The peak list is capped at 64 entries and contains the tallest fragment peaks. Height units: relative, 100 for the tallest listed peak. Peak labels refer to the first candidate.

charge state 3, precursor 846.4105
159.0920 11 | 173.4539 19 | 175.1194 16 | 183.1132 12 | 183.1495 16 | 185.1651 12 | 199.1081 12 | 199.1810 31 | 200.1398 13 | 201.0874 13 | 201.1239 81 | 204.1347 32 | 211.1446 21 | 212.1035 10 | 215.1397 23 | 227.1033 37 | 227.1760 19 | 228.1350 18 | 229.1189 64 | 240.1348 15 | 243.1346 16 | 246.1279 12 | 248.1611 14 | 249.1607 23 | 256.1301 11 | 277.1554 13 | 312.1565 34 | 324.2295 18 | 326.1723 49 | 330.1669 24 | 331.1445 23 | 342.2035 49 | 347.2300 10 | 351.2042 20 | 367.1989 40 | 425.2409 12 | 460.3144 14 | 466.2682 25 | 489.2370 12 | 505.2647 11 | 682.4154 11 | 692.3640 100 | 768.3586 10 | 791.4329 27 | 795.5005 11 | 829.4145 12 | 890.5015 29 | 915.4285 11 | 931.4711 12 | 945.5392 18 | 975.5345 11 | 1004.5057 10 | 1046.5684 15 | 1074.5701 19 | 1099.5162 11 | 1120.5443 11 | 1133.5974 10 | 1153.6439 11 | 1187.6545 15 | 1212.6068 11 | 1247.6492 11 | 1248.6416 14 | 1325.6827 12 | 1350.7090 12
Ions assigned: 248.1611 [y2] | 768.3586 [y7] | 915.4285 [y8] | 1046.5684 [b10]
Assignment: NALGIYVTTLDGQEFFAGDYNTK
Match probability: 0.60
Alternatives: PEVYNYDFFFPGDTTEGKVRR (prob. 0.05)
Another sequence also explains some of the peaks.
Precursor neutral mass: 2536.210 Da

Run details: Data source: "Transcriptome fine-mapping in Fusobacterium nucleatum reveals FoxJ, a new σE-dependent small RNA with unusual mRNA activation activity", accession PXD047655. The sample material stems from Fusobacterium nucleatum subsp. nucleatum ATCC 23726. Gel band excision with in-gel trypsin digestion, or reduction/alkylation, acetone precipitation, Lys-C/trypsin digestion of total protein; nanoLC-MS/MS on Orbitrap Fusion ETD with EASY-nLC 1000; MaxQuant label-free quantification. Sample conditions: strain: ATCC 23726; material: cells; genome: NZ_CP028109.1. The proteins underwent trypsin digestion. The fragmentation method was HCD, and the measurements were made on Orbitrap Fusion.